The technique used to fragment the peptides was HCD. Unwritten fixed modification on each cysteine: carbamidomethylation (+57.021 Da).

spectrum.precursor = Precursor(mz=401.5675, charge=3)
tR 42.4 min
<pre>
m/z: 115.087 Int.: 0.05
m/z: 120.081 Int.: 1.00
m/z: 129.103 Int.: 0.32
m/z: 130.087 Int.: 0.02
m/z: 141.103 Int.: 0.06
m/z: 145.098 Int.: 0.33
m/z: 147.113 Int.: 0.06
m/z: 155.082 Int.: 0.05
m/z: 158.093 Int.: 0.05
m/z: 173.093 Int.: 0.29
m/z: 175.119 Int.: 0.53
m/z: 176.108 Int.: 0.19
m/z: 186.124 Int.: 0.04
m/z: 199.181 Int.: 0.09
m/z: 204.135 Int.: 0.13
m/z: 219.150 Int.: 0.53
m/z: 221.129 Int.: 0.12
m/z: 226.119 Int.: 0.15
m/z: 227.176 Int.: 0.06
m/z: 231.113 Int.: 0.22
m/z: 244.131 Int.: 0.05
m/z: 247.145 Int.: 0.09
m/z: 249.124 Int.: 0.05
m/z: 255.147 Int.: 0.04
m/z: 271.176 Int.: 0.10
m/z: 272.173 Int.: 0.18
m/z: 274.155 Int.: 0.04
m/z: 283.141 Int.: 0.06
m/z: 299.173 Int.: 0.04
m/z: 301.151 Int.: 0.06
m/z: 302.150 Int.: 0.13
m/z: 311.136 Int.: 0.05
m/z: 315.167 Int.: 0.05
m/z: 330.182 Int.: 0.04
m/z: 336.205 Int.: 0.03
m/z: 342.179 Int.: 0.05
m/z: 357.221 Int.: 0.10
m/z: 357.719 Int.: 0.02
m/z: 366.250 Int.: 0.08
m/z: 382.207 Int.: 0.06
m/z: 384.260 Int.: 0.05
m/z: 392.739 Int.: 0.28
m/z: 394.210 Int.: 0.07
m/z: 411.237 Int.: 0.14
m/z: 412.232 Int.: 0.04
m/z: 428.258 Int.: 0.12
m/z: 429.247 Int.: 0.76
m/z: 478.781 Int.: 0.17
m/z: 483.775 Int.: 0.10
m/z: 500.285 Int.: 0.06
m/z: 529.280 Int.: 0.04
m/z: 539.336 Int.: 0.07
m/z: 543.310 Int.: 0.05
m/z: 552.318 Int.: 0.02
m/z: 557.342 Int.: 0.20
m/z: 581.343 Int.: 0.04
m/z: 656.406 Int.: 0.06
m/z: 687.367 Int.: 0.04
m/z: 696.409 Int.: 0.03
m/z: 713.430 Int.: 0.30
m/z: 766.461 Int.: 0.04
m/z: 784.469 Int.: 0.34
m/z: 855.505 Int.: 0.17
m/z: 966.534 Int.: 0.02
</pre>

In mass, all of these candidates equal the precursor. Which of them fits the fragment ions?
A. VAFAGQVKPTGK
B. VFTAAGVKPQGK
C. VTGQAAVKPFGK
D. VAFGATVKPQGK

B
The b and y ion matches total 4 for A, 15 for B, 5 for C and 7 for D.

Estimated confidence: secure, 99%
Fragment ions: 120.081 -> imm(F), 129.103 -> y1-H2O, 130.087 -> y1-NH3, 145.098 -> int(TA-CO), 147.113 -> y1, 155.082 -> int(TA-H2O), 173.093 -> int(TA), 186.124 -> y2-H2O, 204.135 -> y2, 219.150 -> a2, 221.129 -> int(FT-CO), 226.119 -> int(PQ), 231.113 -> int(FT-H2O), 244.131 -> int(TAA), 247.145 -> b2, 249.124 -> int(FT), 283.141 -> int(PQG), 299.173 -> int(AAGV), 301.151 -> int(TAAG), 315.167 -> y3-NH3, 330.182 -> b3-H2O, 357.221 -> y7 2+, 392.739 -> y8 2+, 411.237 -> y4-H2O, 428.258 -> y9 2+, 429.247 -> y4, 478.781 -> y10 2+, 500.285 -> b10 2+, 529.280 -> b6-H2O, 543.310 -> y11-H2O 2+, 552.318 -> y11 2+, 557.342 -> y5, 656.406 -> y6, 696.409 -> y7-NH3, 713.430 -> y7, 784.469 -> y8, 855.505 -> y9